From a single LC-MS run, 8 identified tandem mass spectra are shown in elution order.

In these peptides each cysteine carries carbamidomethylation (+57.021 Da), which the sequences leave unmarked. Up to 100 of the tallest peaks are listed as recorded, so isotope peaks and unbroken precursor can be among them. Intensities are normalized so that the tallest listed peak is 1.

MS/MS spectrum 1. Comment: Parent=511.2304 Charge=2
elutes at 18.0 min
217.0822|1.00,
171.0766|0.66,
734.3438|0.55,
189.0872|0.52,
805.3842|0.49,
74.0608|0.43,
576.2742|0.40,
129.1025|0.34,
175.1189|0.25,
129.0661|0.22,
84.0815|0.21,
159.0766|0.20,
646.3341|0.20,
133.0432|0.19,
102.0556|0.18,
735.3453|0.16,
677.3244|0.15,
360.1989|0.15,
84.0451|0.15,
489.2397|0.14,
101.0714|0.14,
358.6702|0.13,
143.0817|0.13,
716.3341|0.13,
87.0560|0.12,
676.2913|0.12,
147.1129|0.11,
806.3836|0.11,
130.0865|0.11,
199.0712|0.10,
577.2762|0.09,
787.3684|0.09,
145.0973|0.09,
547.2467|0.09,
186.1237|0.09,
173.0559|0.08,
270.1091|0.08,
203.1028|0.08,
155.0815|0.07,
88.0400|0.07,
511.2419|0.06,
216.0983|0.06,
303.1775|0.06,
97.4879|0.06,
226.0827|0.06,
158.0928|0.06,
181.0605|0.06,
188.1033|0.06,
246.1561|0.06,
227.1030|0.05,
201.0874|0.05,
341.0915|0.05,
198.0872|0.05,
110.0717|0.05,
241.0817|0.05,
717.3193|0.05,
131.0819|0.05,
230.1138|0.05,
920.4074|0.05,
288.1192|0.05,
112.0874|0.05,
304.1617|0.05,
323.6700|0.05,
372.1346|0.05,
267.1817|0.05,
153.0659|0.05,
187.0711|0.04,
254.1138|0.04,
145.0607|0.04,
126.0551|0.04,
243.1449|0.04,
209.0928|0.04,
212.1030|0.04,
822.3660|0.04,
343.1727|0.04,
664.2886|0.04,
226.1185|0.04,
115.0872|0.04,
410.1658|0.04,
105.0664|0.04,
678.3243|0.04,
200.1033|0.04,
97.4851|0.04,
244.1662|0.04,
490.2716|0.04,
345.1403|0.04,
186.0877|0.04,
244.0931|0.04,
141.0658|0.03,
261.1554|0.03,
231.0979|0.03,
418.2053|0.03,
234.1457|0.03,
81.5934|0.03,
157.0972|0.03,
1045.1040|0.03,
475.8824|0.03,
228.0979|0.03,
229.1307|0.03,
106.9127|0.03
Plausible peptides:
1. SEAGTSENAR 0.99
Theoretical neutral mass: 1020.4472 Da
Explained intensity: 60%
Peak annotations: y(1) = 175.12, y(2) = 246.16, y(3) = 360.20, y(4) = 489.24, y(5) = 576.27, y(6) = 677.32, y(7) = 734.34, y(8) = 805.38, b(2) = 217.08, b(3) = 288.12, b(4) = 345.14, y(1)-17 = 158.09, y(2)-17 = 229.13, y(3)-17 = 343.17, y(7)-18 = 716.33, y(7)-17 = 717.32, y(7)-18^2 = 358.67, y(8)-18 = 787.37, b(2)-18 = 199.07, b(3)-18 = 270.11, a(2) = 189.09, internal-AG-28 = 101.07, internal-AG = 129.07, internal-GT-28 = 131.08, internal-GT-18 = 141.07, internal-GT = 159.08, internal-NA = 186.09, internal-EA = 201.09, internal-AGT-18 = 212.10, internal-EN-28 = 216.10, internal-EN-18 = 226.08, internal-AGT = 230.11, internal-EN = 244.09, imm. T = 74.06, imm. E-18 = 84.05, imm. N = 87.06, imm. E = 102.06, imm. R-17 = 112.09, y(5) M+1 = 577.28, y(6) M+1 = 678.32, y(7) M+1 = 735.35, y(8) M+1 = 806.38

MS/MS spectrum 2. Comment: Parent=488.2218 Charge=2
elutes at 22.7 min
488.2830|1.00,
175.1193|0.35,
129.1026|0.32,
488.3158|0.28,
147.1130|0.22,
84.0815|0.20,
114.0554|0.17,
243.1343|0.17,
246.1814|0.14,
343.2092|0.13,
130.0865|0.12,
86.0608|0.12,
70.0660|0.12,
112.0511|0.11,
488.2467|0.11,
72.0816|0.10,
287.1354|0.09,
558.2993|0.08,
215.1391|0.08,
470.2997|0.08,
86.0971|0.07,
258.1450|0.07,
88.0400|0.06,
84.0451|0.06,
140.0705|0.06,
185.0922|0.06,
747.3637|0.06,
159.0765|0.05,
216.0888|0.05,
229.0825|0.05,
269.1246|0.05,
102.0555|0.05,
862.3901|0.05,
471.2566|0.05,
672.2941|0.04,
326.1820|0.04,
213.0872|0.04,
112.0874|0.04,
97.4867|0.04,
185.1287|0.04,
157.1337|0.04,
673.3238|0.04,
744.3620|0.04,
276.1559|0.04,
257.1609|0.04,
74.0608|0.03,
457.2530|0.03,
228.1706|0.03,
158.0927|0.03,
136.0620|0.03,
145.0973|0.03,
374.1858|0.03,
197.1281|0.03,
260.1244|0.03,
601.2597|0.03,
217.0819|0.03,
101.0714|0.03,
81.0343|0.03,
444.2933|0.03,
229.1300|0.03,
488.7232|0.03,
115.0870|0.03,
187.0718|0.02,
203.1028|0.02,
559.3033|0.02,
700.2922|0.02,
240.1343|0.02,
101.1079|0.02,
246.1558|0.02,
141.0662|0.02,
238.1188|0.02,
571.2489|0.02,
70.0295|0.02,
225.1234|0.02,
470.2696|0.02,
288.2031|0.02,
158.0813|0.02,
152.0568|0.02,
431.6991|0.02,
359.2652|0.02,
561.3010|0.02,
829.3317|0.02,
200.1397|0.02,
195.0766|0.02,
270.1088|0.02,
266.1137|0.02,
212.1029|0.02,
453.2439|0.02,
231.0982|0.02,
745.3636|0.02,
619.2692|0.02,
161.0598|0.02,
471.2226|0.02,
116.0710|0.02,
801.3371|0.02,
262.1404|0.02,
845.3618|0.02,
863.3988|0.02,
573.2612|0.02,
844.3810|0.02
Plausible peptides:
1. (ac)-ADADREEK 0.99
Theoretical neutral mass: 974.4305 Da
Explained intensity: 29%
Peak annotations: y(1) = 147.11, y(2) = 276.16, y(4) = 561.30, y(6) = 747.36, y(6)^2 = 374.19, y(7) = 862.39, y(7)^2 = 431.70, b(1) = 114.06, b(2) = 229.08, b(5) = 571.25, b(6) = 700.29, b(7) = 829.33, y(1)-18 = 129.10, y(1)-17 = 130.09, y(2)-18 = 258.15, y(7)-18 = 844.38, y(7)-17 = 845.36, a(1) = 86.06, a(6) = 672.29, a(7) = 801.34, imm. E-18 = 84.05, imm. K-17 = 84.08, imm. D = 88.04, imm. K = 101.11, imm. E = 102.06, imm. R-17 = 112.09, y(7) M+1 = 863.40

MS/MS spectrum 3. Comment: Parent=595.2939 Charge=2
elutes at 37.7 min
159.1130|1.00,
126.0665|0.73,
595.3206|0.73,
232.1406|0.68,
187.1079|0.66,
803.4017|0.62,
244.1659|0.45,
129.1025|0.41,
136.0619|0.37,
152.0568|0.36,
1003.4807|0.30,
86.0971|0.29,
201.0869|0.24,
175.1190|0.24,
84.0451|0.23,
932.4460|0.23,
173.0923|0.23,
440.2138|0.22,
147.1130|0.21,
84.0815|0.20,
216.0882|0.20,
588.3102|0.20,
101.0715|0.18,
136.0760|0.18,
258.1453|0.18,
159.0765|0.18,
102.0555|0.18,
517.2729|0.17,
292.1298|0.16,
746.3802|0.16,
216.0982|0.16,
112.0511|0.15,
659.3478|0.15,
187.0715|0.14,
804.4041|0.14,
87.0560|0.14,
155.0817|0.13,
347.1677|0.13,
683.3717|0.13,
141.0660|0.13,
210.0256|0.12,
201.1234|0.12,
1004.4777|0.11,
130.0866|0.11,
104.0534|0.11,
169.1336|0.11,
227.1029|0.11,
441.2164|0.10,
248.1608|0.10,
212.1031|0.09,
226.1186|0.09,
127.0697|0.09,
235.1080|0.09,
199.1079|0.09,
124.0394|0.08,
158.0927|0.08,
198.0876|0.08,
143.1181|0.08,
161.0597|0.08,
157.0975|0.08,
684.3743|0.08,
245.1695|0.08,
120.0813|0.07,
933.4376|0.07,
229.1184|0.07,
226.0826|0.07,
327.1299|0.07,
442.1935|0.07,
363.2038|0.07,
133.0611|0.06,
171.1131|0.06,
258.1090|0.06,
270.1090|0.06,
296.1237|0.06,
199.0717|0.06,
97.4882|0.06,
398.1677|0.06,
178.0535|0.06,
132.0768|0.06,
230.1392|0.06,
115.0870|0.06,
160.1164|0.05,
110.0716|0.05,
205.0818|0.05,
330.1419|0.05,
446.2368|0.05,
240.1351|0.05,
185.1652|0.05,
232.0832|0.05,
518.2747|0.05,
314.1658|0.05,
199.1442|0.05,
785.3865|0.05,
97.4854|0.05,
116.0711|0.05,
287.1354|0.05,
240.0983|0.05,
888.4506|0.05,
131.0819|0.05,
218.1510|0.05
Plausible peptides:
1. SVAEGSAAAVDGR 0.99
Theoretical neutral mass: 1188.5735 Da
Explained intensity: 39%
Peak annotations: y(1) = 175.12, y(2) = 232.14, y(3) = 347.17, y(4) = 446.24, y(5) = 517.27, y(6) = 588.31, y(7) = 659.35, y(8) = 746.38, y(9) = 803.40, y(10) = 932.45, y(11) = 1003.48, b(2) = 187.11, b(3) = 258.15, y(1)-17 = 158.09, y(3)-17 = 330.14, y(9)-18 = 785.39, b(3)-18 = 240.14, a(2) = 159.11, internal-GSA-18 = 198.09, internal-GSA = 216.10, internal-AEG-18 = 240.10, internal-AEG = 258.11, internal-GSAA = 287.14, imm. E-18 = 84.05, imm. E = 102.06, a(2) M+1 = 160.12, y(5) M+1 = 518.27, y(9) M+1 = 804.40, y(11) M+1 = 1004.48

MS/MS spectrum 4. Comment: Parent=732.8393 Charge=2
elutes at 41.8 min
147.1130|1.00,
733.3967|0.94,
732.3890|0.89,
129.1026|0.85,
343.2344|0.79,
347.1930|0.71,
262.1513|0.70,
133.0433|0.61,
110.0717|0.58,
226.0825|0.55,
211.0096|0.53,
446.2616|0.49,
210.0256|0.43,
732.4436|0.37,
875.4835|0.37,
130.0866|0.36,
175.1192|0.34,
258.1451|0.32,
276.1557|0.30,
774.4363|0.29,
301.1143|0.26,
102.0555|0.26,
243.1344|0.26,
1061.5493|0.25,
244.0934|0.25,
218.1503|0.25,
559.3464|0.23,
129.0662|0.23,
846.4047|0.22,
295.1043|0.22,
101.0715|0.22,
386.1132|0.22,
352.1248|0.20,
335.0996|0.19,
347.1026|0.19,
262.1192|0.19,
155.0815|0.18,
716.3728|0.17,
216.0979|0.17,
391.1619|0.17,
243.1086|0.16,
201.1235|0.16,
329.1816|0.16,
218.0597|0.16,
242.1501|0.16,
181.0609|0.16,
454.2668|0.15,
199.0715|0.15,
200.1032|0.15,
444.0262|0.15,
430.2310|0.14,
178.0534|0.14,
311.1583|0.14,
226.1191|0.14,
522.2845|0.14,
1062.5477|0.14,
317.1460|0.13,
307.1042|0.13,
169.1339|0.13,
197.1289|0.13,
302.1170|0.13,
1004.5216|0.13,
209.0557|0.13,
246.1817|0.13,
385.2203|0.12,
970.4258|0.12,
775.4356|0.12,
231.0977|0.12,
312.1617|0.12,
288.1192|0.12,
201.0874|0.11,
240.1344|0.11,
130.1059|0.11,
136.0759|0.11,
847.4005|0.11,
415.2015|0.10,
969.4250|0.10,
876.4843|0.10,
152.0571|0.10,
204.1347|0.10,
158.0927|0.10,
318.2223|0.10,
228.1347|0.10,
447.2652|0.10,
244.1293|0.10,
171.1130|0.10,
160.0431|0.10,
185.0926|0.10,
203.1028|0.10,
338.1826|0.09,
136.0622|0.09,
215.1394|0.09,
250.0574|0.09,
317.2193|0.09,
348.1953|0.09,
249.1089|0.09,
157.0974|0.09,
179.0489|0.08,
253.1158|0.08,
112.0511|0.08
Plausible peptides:
1. ENCGETSQIVAEK 0.99
Theoretical neutral mass: 1463.6562 Da
Explained intensity: 39%
Peak annotations: y(1) = 147.11, y(2) = 276.16, y(3) = 347.19, y(4) = 446.26, y(5) = 559.35, y(7) = 774.44, y(8) = 875.48, y(9) = 1004.52, y(10) = 1061.55, b(2) = 244.09, y(1)-18 = 129.10, y(1)-17 = 130.09, y(2)-18 = 258.15, y(3)-18 = 329.18, b(2)-18 = 226.08, b(3)-18 = 386.11, a(1) = 102.06, a(2) = 216.10, internal-GET = 288.12, internal-TSQ = 317.15, internal-CGE = 347.10, internal-TSQI = 430.23, imm. Q = 101.07, imm. C(cam) = 133.04, y(1)-18 M+1 = 130.11, y(3) M+1 = 348.20, y(4) M+1 = 447.27, y(7) M+1 = 775.44, y(8) M+1 = 876.48, y(10) M+1 = 1062.55

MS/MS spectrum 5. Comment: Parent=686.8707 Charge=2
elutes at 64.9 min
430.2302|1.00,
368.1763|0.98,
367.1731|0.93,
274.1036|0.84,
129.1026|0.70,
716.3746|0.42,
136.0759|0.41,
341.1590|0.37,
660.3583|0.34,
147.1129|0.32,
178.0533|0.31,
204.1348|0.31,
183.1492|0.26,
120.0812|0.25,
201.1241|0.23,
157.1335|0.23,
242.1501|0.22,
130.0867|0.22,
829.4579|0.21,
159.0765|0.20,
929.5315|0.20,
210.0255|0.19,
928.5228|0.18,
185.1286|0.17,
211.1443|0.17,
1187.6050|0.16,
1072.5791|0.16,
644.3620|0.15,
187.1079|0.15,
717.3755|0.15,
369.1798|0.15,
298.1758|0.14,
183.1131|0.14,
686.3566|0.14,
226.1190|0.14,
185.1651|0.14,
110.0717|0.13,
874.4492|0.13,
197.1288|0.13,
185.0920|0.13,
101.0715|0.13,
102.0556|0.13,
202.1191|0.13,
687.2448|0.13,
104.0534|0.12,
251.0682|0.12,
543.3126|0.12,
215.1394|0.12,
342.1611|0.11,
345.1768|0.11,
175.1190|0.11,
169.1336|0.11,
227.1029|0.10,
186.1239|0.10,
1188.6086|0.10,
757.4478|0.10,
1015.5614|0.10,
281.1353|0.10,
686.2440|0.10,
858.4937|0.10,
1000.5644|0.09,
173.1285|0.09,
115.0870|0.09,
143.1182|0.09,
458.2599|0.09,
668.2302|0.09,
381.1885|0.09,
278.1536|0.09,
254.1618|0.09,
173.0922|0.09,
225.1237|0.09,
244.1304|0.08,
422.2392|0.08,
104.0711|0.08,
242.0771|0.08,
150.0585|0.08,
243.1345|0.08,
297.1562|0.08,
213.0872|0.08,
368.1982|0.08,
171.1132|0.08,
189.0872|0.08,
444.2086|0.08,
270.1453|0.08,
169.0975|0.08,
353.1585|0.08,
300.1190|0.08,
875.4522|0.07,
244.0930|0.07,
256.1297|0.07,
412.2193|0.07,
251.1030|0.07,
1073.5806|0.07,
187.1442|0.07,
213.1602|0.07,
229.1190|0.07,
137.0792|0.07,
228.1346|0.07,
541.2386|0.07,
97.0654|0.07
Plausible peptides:
1. TGDVAATITLPEGK 0.99
Theoretical neutral mass: 1371.7246 Da
Explained intensity: 31%
Peak annotations: y(1) = 147.11, y(2) = 204.13, y(4) = 430.23, y(5) = 543.31, y(6) = 644.36, y(7) = 757.45, y(8) = 858.49, y(9) = 929.53, y(10) = 1000.56, b(2) = 159.08, b(3) = 274.10, b(5) = 444.21, y(1)-18 = 129.10, y(1)-17 = 130.09, y(2)-18 = 186.12, y(2)-17 = 187.11, y(4)-18 = 412.22, internal-AAT-18 = 226.12, internal-VAA = 242.15, internal-AAT = 244.13, imm. E = 102.06

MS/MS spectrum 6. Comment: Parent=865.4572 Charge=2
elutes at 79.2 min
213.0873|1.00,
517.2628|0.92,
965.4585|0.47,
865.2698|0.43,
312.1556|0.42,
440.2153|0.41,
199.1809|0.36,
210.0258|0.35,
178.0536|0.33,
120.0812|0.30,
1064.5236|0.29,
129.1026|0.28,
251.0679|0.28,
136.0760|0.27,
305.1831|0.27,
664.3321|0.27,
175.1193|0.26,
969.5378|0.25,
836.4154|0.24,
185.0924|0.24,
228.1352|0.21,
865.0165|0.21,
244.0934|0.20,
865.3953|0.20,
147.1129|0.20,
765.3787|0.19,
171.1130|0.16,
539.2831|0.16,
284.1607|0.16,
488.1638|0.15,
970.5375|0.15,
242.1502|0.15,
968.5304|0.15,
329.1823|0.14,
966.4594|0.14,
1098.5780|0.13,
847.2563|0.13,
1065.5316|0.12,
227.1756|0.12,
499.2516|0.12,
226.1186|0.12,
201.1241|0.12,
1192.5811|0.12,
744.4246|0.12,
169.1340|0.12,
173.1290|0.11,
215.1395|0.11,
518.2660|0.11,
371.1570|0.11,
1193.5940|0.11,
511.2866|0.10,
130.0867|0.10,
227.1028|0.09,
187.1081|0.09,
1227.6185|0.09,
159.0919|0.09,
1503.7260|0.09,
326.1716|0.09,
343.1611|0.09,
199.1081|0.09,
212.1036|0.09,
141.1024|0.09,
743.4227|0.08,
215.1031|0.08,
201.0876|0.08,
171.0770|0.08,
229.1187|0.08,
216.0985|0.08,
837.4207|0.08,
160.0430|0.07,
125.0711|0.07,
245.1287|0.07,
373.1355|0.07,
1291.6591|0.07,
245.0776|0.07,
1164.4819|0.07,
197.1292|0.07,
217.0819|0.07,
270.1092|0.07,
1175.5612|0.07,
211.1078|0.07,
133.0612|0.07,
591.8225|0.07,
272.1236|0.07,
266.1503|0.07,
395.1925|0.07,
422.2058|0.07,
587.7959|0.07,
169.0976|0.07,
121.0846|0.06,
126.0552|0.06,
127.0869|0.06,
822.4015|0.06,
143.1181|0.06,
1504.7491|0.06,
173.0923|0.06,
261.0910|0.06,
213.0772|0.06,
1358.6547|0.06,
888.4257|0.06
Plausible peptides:
1. LIPDVQVEATFPDGTK 0.99
Theoretical neutral mass: 1728.8934 Da
Explained intensity: 42%
Peak annotations: y(1) = 147.11, y(3) = 305.18, y(5) = 517.26, y(6) = 664.33, y(7) = 765.38, y(8) = 836.42, y(9) = 965.46, y(10) = 1064.52, y(11) = 1192.58, y(12) = 1291.66, y(14) = 1503.73, b(2) = 227.18, y(1)-18 = 129.10, y(1)-17 = 130.09, y(5)-18 = 499.25, y(11)-17 = 1175.56, y(11)-18^2 = 587.80, a(2) = 199.18, internal-PDG = 270.11, internal-PDV = 312.16, internal-IPD = 326.17, internal-DVQ = 343.16, internal-PDGT = 371.16, internal-PDVQ = 440.22, internal-PDVQV = 539.28, imm. F = 120.08, imm. F M+1 = 121.08, y(5) M+1 = 518.27, y(8) M+1 = 837.42, y(9) M+1 = 966.46, y(10) M+1 = 1065.53, y(11) M+1 = 1193.59

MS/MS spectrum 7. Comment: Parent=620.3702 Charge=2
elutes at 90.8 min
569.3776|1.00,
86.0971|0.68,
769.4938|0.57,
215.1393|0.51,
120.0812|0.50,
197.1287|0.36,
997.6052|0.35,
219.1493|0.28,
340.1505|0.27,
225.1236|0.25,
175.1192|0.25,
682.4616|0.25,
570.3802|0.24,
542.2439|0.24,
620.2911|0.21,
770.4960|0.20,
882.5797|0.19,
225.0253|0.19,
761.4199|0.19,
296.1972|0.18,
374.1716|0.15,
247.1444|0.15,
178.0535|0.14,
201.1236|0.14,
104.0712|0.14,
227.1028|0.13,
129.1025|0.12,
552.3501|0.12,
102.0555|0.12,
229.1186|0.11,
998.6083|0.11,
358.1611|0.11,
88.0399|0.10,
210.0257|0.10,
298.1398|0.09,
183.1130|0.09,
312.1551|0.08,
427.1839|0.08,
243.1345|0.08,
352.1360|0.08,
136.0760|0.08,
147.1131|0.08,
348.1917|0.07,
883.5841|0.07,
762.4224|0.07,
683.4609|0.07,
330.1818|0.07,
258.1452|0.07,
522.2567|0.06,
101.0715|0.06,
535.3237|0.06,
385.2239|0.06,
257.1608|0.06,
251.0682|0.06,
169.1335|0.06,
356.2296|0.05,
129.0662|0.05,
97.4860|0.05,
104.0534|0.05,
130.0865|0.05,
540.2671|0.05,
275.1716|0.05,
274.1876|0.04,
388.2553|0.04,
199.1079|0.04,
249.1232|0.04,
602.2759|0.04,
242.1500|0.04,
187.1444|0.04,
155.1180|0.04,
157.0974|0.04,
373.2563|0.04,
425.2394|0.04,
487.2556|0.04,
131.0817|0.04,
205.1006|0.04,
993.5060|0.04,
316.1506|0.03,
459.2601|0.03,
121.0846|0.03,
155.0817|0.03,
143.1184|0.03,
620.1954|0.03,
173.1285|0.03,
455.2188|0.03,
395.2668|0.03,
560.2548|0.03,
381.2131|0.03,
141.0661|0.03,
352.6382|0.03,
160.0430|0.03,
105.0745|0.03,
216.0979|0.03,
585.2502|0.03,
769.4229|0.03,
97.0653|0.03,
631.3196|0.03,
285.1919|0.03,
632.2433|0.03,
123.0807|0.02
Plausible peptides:
1. ELDLSIPVVVR 0.99
Theoretical neutral mass: 1238.7234 Da
Explained intensity: 59%
Peak annotations: y(1) = 175.12, y(2) = 274.19, y(3) = 373.26, y(5) = 569.38, y(5)^2 = 285.19, y(6) = 682.46, y(7) = 769.49, y(8) = 882.58, y(9) = 997.61, b(2) = 243.13, b(3) = 358.16, y(2)-17 = 257.16, y(3)-17 = 356.23, y(5)-17 = 552.35, b(2)-18 = 225.12, b(3)-18 = 340.15, b(5)-18 = 540.27, a(1) = 102.06, a(2) = 215.14, internal-PV-28 = 169.13, internal-LS-28 = 173.13, internal-LS-18 = 183.11, internal-PV = 197.13, internal-LS = 201.12, internal-LD = 229.12, internal-PVV = 296.20, internal-DLS-18 = 298.14, internal-DLS = 316.15, internal-PVVV = 395.27, imm. L/I = 86.10, imm. D = 88.04, y(5) M+1 = 570.38, y(6) M+1 = 683.46, y(7) M+1 = 770.50, y(8) M+1 = 883.58, y(9) M+1 = 998.61

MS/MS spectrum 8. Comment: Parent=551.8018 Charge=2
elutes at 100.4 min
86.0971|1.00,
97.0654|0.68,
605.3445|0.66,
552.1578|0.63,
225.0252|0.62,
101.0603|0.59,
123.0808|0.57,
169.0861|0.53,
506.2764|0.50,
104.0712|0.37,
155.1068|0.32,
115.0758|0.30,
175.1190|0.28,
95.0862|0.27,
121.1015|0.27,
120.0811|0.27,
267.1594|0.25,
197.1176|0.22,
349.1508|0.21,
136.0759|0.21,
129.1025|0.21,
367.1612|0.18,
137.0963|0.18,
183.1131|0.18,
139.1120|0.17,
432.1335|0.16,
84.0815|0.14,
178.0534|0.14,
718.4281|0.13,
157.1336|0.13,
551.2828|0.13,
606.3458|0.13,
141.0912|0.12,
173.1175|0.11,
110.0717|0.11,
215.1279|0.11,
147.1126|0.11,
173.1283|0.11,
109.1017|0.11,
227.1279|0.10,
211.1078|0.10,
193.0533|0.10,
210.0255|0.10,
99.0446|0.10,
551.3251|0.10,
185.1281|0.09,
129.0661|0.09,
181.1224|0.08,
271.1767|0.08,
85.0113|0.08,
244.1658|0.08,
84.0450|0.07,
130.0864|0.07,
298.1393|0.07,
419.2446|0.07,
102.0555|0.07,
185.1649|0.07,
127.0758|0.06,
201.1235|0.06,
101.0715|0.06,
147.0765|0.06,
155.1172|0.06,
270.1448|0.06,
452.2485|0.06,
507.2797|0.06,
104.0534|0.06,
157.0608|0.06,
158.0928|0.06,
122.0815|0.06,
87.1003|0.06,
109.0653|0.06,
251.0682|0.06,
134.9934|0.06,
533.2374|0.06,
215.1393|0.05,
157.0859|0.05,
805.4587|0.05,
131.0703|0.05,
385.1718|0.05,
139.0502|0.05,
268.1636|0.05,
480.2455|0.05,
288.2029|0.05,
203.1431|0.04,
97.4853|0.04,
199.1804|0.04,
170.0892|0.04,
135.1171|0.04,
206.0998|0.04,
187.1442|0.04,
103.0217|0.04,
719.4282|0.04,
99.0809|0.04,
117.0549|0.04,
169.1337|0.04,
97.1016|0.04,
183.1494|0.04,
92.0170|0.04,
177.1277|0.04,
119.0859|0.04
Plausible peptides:
1. (pyro)-QVSSIVSMLR 0.99
Theoretical neutral mass: 1101.5852 Da
Explained intensity: 27%
Peak annotations: y(1) = 175.12, y(2) = 288.20, y(3) = 419.24, y(4) = 506.28, y(5) = 605.34, y(6) = 718.43, y(7) = 805.46, b(2) = 211.11, b(3) = 298.14, b(4) = 385.17, y(1)-17 = 158.09, y(2)-17 = 271.18, b(4)-18 = 367.16, b(5)-18 = 480.25, a(1) = 84.05, a(2) = 183.11, a(3) = 270.14, imm. L/I = 86.10, imm. Q = 101.07, imm. M = 104.05, imm. L/I M+1 = 87.10, y(4) M+1 = 507.28, y(5) M+1 = 606.35, y(6) M+1 = 719.43

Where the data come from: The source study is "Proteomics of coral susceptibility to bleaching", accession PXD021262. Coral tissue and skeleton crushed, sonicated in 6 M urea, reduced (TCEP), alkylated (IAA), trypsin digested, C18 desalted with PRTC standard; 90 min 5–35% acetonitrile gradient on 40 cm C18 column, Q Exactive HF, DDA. Sample conditions: organism: Montipora capitata; material: coral tissue and skeletal matrix. Proteolysis was carried out with trypsin. Fragmentation: HCD.